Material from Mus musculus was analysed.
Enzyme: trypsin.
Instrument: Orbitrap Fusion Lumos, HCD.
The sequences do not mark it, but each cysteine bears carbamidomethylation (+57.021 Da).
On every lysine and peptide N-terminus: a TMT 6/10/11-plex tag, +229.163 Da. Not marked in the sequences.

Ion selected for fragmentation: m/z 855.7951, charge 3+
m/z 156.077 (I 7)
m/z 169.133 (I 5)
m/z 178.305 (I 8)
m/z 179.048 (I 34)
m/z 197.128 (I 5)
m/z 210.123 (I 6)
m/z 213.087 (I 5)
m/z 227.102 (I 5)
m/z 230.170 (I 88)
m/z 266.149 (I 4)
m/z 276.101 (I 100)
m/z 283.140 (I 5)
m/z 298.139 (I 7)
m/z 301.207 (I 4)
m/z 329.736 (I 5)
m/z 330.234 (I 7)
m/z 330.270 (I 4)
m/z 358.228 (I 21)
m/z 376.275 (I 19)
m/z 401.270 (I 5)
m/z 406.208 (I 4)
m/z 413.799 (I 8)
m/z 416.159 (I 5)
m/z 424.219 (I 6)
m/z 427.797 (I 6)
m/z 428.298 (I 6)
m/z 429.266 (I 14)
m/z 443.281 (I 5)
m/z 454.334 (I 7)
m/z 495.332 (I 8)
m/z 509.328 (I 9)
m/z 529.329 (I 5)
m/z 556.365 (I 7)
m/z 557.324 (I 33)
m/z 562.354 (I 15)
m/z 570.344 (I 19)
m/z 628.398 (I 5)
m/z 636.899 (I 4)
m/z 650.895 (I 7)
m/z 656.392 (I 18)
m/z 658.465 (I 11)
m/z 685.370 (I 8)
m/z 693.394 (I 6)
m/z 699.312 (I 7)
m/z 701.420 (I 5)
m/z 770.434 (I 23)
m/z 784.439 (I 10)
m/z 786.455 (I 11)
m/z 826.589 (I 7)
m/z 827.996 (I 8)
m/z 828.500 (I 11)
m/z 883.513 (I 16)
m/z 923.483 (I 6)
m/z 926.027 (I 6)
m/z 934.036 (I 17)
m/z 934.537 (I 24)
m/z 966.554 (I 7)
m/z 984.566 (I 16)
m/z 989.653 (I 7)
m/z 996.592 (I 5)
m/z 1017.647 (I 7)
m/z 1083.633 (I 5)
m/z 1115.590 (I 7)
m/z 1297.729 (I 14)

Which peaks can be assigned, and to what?
179.048: y(1) | 276.101: y(2) | 699.312: y(7) | 358.228: b(1) | 429.266: b(2) | 557.324: b(3) | 656.392: b(4) | 770.434: b(5) | 883.513: b(6) | 984.566: b(7) | 1083.633: b(8) | 1297.729: b(10) | 827.996: b(11)^2+ | 934.036: b(13)^2+ | 416.159: y(4)-H2O | 966.554: b(7)-H2O | 330.234: a(1) | 401.270: a(2) | 529.329: a(3) | 628.398: a(4) | 213.087: int(PD) | 266.149: int(PPA) | 424.219: int(PPAGT) | 570.344: int(DKP) | 685.370: int(DKPD) | 230.170: cleaved tag | 828.500: b(11)^2+ 13C | 934.537: b(13)^2+ 13C

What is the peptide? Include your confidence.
{"QAQVNLTVVDKPDPPAGTPC": "99%"}

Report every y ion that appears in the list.
y1, y2 and y7.

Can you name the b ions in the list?
b1, b2, b3, b4, b5, b6, b7, b8, b10, b11 and b13.

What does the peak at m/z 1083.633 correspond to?
m/z 1083.633 is labelled b(8), which refers to the first 8 residues (QAQVNLTV), charge 1+.